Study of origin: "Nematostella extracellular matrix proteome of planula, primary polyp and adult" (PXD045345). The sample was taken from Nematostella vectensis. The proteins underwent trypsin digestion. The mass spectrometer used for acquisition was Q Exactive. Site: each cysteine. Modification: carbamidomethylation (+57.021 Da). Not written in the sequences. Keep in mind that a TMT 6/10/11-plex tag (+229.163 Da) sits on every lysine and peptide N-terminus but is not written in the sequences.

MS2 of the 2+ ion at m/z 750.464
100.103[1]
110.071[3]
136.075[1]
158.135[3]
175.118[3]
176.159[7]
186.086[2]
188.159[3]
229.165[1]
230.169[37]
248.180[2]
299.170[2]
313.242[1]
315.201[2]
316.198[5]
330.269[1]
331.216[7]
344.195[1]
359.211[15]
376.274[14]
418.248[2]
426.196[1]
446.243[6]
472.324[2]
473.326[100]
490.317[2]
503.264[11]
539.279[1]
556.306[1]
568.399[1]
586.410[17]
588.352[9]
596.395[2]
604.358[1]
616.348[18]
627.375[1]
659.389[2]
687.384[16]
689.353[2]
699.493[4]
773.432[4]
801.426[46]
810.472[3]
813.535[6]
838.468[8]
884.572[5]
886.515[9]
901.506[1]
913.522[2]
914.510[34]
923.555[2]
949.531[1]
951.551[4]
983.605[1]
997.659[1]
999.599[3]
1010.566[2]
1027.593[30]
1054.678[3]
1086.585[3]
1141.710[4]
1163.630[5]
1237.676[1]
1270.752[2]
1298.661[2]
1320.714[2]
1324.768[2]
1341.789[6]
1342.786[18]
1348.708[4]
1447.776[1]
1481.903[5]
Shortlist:
- ESGLANILPK (prob. 0.99)
Formula: C62[13C]8H120N14[15N]2O19; Calculated mass: 1498.9125 Da; Explained intensity: 77%; From protein: SMB domain-containing protein (NEMVEDRAFT_v1g226328, A7RLY4); Measured neutral mass: 1498.913 Da; Order not fixed by the main ion series: none
Fragment assignments: 376.27 y1, 473.33 y2, 586.41 y3, 699.49 y4, 813.54 y5, 884.57 y6, 997.66 y7, 1054.68 y8, 1141.71 y9, 359.21 b1, 446.24 b2, 503.26 b3, 616.35 b4, 687.38 b5, 801.43 b6, 914.51 b7, 1027.59 b8, 568.40 y3-H2O, 1010.57 b8-NH3, 331.22 a1, 418.25 a2, 588.35 a4, 659.39 a5, 773.43 a6, 886.52 a7, 999.60 a8, 186.09 internal AN, 299.17 internal LAN, 230.17 whole tag